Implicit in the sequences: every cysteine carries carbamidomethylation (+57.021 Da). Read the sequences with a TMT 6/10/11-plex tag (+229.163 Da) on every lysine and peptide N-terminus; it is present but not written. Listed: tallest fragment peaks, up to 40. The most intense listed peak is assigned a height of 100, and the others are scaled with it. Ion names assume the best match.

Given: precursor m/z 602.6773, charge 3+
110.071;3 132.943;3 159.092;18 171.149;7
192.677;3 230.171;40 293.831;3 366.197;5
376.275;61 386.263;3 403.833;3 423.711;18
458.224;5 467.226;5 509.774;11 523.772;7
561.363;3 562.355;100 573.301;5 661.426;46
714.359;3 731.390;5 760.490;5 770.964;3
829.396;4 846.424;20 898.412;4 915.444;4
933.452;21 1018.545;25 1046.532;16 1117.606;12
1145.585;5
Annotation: imm. W 159.092, tag ion 230.171, b4 2+ 366.197, y1 376.275, b5 2+ 423.711, b6-H2O 2+ 458.224, b6 2+ 467.226, b7 2+ 523.772, y2 562.355, b8 2+ 573.301, y3 661.426, b4-NH3 714.359, b4 731.390, y4 760.490, b5-NH3 829.396, b5 846.424, b6-H2O 915.444, b6 933.452, b7 1046.532, a8 1117.606, b8 1145.585
Proposed sequence: RTEDDSLVVWK, firm
Mods: only the fixed ones; Formula: C75[13C]8H134N18[15N]2O24; Monoisotopic mass: 1805.0089 Da; Precursor mass error: +0.7 ppm; Cleavages seen: 7 of 10; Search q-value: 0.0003; Taxon: Homo sapiens; Order not fixed by the main ion series: R1-D4

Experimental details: In terms of species, the sample is from Homo sapiens. Conditions of this sample: material: lysate mix of HEK293, K-562, HepG2 cells and placenta; method: kinobeads pull-down, TMT labelled. Digestion of the proteins employed trypsin.